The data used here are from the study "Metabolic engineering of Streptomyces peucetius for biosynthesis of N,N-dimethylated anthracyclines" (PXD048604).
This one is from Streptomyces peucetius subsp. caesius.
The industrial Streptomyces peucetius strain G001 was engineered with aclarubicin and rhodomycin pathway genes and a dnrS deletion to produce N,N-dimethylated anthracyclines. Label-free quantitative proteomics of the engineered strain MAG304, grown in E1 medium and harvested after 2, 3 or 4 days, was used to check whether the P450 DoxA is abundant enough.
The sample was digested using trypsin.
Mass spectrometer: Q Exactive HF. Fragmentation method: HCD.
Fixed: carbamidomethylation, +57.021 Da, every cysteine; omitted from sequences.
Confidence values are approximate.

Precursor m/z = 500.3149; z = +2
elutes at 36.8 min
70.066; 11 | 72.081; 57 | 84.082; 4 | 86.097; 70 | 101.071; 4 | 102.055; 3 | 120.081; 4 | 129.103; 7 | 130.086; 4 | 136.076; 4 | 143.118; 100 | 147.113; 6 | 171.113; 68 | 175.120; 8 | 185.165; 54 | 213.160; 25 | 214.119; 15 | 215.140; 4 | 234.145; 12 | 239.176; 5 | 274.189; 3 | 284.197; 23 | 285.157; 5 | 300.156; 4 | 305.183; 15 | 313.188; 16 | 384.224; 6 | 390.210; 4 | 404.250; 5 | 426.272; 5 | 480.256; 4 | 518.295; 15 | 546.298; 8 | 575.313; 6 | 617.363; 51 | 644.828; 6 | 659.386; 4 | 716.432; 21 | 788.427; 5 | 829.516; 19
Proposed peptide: AVLVVNVASK
Assignment confidence: almost certain
Alternatives: none
Modifications: none
Molecular formula: C45H82N12O13
Calculated monoisotopic mass: 998.6124 Da
Mass error: +2.8 ppm
Bonds covered: 8 of 9
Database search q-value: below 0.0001
Observed mass: 998.615 Da
Order taken from the database: A1-V2
Peak annotations: 147.11 [y1], 234.15 [y2], 305.18 [y3], 404.25 [y4], 518.30 [y5], 617.36 [y6], 716.43 [y7], 829.52 [y8], 171.11 [b2], 284.20 [b3], 129.10 [y1-H2O], 130.09 [y1-NH3], 143.12 [a2], 185.17 [int. VL-CO], 213.16 [int. VL], 214.12 [int. VN], 285.16 [int. NVA], 313.19 [int. VVN], 384.22 [int. VNVA], 426.27 [int. LVVN], 72.08 [immonium V], 84.08 [immonium K-NH3], 86.10 [immonium L/I]